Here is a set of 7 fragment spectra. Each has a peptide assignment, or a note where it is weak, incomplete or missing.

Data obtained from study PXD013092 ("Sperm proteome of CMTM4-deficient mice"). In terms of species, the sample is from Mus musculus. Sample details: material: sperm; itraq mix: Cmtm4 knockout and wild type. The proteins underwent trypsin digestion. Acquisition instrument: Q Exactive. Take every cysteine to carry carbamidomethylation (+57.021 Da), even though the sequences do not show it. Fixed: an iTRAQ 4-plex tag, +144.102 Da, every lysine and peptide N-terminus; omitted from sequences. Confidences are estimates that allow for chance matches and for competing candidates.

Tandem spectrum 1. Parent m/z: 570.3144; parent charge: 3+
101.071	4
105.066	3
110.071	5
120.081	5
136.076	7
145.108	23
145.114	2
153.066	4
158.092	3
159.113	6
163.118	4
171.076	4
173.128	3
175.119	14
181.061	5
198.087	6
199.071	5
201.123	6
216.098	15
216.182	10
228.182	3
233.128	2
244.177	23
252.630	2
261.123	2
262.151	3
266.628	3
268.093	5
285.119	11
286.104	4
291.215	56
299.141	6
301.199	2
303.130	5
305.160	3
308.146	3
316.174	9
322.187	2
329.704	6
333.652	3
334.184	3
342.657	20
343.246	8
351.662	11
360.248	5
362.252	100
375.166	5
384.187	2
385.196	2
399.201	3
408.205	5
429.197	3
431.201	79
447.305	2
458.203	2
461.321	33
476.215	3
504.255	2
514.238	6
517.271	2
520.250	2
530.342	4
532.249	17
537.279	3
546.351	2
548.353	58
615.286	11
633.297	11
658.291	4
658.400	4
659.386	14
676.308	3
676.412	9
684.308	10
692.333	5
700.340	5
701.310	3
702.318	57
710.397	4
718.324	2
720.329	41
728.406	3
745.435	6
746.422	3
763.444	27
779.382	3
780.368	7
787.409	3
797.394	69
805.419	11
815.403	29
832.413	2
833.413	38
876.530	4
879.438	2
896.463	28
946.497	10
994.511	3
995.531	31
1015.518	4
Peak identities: 362.252 y2, 431.201 b3, 548.353 y4, 702.318 b6-H2O, 291.215 y1, 720.329 b6, 833.413 b7, 461.321 y3, 815.403 b7-H2O, 763.444 y6, 145.108 whole tag, 532.249 b4, 216.098 int. SQ, 659.386 y5-NH3, 805.419 a7, 633.297 b5, 285.119 int. SQS-H2O, 615.286 b5-H2O, 946.497 b8, 676.412 y5, 316.174 b2, 329.704 y5-H2O²⁺, 201.123 int. SL, 198.087 int. SQ-H2O, 514.238 b4-H2O, 745.435 y6-H2O, 692.333 a6, 303.130 int. SQS, 658.400 y5-H2O, 1015.518 b9-H2O, 530.342 y4-H2O, 876.530 y7, 101.071 imm. Q, 173.128 int. SL-CO, 746.422 y6-NH3, 504.255 a4
Plausible peptides: {"GNN[Deamidated]TTSLLSQSVAK": 0.95}
PTMs: deamidation on N3
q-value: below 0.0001
Neutral mass: 1707.921 Da
Residues the ladder does not order: G1-N2

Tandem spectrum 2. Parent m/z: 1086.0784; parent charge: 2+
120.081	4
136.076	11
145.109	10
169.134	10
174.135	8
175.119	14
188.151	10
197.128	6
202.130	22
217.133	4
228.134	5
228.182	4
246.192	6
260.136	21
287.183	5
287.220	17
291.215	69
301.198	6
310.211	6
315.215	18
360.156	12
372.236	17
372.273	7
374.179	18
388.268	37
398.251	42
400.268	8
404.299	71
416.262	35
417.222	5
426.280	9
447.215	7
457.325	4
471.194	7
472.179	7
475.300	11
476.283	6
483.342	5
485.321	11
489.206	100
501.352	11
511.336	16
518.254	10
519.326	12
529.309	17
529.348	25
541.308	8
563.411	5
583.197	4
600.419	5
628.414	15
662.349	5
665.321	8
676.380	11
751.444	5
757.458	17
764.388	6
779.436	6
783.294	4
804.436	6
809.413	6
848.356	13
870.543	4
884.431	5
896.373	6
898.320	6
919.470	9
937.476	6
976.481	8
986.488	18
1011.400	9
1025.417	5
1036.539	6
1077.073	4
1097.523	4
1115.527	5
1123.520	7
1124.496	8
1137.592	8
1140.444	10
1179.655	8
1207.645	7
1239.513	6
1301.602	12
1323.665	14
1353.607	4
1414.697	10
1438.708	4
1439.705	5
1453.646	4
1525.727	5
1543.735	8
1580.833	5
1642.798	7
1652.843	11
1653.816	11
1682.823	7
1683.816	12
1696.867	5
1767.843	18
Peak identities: 404.299 y2, 291.215 y1, 398.251 b3-H2O, 388.268 a3, 416.262 b3, 529.348 b4, 202.130 b1, 986.488 y8, 1767.843 b15, 315.215 b2, 287.220 a2, 757.458 b6, 511.336 b4-H2O, 628.414 b5, 519.326 y3, 1301.602 y10, 501.352 a4, 1652.843 b14, 1414.697 y11, 145.109 whole tag, 174.135 a1, 1543.735 y12, 1642.798 y13, 1525.727 y12-H2O, 600.419 a5, 1115.527 y9, 870.543 b7, 1077.073 precursor-H2O²⁺, 1097.523 y9-H2O
Plausible peptides: {"GLTLVELWEGSSVDDIK with a sodium ion in place of a proton (+21.982 Da) (unlocalised)": 0.90}
Neutral mass: 2170.142 Da

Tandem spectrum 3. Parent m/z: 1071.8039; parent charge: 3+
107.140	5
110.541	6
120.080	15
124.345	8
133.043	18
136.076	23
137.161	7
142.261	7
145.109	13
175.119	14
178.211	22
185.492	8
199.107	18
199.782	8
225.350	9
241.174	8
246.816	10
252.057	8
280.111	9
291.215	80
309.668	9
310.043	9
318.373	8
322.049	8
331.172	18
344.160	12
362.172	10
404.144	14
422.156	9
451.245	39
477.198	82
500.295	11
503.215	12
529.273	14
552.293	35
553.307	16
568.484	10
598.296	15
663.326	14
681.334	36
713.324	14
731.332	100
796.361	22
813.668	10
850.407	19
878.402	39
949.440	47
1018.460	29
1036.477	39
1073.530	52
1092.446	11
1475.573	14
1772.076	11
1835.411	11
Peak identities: 731.332 b6, 477.198 int. PTYD, 291.215 y1, 949.440 b8, 451.245 y2, 878.402 b7, 1036.477 b9, 681.334 y4, 552.293 y3, 1018.460 b9-H2O, 136.076 imm. Y, 796.361 y5, 850.407 a7, 331.172 b2, 199.107 int. PT, 133.043 imm. C(cam), 120.080 imm. F, 598.296 b5-H2O, 529.273 b4, 663.326 y4-H2O, 713.324 b6-H2O, 1475.573 y11, 145.109 whole tag, 344.160 int. PTY-H2O, 362.172 int. PTY
Plausible peptides: {"AS[Formyl]PTSDFASPTYDLISSGCCQDETCK": 0.40}
Neutral mass: 3212.390 Da

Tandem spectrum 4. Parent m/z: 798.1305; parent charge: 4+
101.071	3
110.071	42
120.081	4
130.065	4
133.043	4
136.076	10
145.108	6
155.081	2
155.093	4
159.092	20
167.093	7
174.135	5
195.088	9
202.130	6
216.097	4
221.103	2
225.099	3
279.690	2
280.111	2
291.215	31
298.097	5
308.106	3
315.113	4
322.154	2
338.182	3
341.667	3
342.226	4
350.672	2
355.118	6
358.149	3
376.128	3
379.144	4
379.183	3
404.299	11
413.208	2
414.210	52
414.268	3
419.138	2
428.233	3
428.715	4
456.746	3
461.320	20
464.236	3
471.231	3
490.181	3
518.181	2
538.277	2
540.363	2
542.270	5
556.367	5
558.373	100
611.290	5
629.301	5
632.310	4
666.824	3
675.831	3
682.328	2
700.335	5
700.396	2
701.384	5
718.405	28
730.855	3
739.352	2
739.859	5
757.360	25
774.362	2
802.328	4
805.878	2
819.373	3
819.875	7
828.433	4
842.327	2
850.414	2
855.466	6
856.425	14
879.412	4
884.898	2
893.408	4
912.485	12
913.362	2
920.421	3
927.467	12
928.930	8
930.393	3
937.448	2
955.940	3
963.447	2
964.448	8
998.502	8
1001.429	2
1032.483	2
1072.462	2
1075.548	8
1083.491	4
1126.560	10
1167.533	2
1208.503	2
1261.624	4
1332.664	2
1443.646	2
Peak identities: 558.373 y4, 414.210 b3, 110.071 imm. H, 291.215 y1, 718.405 y5, 757.360 b8, 159.092 imm. W, 461.320 y3, 856.425 b9, 927.467 b10, 912.485 y7, 404.299 y2, 1126.560 b12, 136.076 imm. Y, 195.088 int. GH, 928.930 b18²⁺, 964.448 b19²⁺, 998.502 b11, 1075.548 y8, 819.875 b16²⁺, 167.093 int. GH-CO, 202.130 b1, 145.108 whole tag, 855.466 y6, 355.118 int. GHC, 542.270 b5, 701.384 y5-NH3, 298.097 int. HC, 611.290 b6-H2O, 700.335 b7, 174.135 a1, 629.301 b6, 739.859 b15²⁺, 1261.624 y9, 120.081 imm. F, 828.433 a9, 893.408 b17²⁺, 216.097 int. SQ, 315.113 int. CPG, 632.310 b13²⁺, 133.043 imm. C(cam), 379.144 int. CFA, 225.099 int. HS, 675.831 b14²⁺, 471.231 b4, 730.855 b15-H2O²⁺, 920.421 b18-NH3²⁺, 955.940 b19-NH3²⁺, 376.128 int. SQC, 428.233 y6²⁺, 358.149 int. YGH, 308.106 int. CF, 456.746 y7²⁺, 101.071 imm. Q, 1332.664 y10, 538.277 y8²⁺, 739.352 b8-H2O, 1167.533 b22²⁺, 963.447 y15²⁺, 155.081 int. PG, 540.363 y4-H2O, 682.328 b7-H2O, 518.181 int. YGHC, 884.898 b17-NH3²⁺, 279.690 y4²⁺, 280.111 int. CF-CO
Plausible peptides: {"GPN[Deamidated]GASAGVAAQHSQCFAAWYGHCPGLK with an M+1 precursor": 0.90}
PTMs: deamidation on N3
Neutral mass: 3188.493 Da (M+1 peak)
Residues the ladder does not order: P2-N3

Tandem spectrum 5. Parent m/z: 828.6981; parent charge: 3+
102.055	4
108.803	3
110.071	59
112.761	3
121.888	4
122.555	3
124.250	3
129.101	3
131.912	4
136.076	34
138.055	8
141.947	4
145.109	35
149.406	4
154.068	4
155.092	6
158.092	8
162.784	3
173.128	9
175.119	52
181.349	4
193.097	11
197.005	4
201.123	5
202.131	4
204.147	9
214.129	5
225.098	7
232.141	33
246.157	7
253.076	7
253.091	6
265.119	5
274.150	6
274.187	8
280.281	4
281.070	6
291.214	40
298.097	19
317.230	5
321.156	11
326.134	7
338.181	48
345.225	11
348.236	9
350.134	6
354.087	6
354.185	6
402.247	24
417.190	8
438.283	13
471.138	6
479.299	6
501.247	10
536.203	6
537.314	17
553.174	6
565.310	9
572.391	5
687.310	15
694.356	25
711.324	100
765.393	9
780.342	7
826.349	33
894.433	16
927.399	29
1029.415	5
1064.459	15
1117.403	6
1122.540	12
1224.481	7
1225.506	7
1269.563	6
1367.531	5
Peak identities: 711.324 y6, 110.071 imm. H, 175.119 y1, 145.109 whole tag, 136.076 imm. Y, 826.349 y7, 232.141 b1, 927.399 y8, 694.356 b5, 402.247 b3, 298.097 int. HC, 537.314 a4, 894.433 b7, 1064.459 y9, 1122.540 b9, 345.225 b2, 565.310 b4, 765.393 b6, 204.147 a1, 158.092 y1-NH3, 274.187 y2, 417.190 y3-NH3, 1224.481 y10, 225.098 int. DH-CO, 253.091 int. DH, 350.134 int. GYE, 536.203 int. HCHT, 317.230 a2, 102.055 imm. E
Plausible peptides: {"SIGYEAELDHCHTN[Deamidated]GGYCVR with an M+1 precursor": 0.90}
PTMs: deamidation on N14
Neutral mass: 2483.072 Da (M+1 peak)
Residues the ladder does not order: L8-D9, G15-C18

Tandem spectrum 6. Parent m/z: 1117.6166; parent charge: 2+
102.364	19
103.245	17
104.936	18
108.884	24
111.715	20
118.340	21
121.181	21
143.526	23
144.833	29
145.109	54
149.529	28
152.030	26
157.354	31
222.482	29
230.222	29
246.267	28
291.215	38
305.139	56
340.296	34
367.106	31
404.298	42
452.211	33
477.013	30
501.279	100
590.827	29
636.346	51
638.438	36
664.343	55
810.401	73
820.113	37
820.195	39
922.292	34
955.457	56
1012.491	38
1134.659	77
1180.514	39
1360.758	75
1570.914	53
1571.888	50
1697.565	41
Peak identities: 501.279 b3, 1134.659 y9, 1360.758 y11, 664.343 b4, 145.109 whole tag, 636.346 a4, 404.298 y2, 291.215 y1
Plausible peptides: {"LENYPIPELGPNDVLLK and a sodium ion in place of a proton (+21.982 Da), position not fixed by the fragments": 0.40}
Neutral mass: 2233.219 Da

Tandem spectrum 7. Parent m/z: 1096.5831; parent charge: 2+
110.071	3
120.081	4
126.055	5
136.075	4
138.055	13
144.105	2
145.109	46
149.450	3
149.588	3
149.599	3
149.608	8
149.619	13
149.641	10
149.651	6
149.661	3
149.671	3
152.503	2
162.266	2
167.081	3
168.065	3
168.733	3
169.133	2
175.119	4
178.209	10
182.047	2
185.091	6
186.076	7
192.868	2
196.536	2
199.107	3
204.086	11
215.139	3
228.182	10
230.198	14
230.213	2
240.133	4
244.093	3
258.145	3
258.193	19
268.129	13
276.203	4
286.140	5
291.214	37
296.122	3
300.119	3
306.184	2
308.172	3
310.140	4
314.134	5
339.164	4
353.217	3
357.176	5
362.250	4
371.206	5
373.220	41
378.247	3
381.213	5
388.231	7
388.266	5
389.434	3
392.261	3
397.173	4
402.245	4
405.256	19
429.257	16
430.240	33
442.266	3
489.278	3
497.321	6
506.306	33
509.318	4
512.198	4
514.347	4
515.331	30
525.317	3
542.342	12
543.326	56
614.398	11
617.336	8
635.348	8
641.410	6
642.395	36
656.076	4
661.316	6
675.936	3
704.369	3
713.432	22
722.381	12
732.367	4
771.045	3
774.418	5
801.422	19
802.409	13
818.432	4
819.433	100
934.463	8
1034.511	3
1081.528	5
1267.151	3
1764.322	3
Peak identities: 819.433 y6, 543.326 b4, 145.109 whole tag, 373.220 b2, 291.214 y1, 642.395 b5, 430.240 b3, 506.306 y3, 515.331 a4, 713.432 b6, 258.193 b1, 405.256 y2, 801.422 y6-H2O, 230.198 a1, 802.409 y6-NH3, 722.381 y5, 614.398 a5, 934.463 y7, 635.348 y4, 617.336 y4-H2O, 388.231 y2-NH3, 185.091 int. PS, 661.316 int. PSTIFD, 286.140 int. N[Deamidated]GI, 1081.528 y8, 314.134 int. PSE, 357.176 int. APST, 402.245 a3, 120.081 imm. F, 489.278 y3-NH3, 167.081 int. PS-H2O, 704.369 y5-H2O, 296.122 int. PSE-H2O, 215.139 int. TI, 525.317 b4-H2O, 300.119 int. DPS
Plausible peptides: {"IN[Deamidated]GIVAPSTIFDPSETNK": 0.99}
PTMs: deamidation on N2
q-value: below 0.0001
Neutral mass: 2191.152 Da
Residues the ladder does not order: P7-I10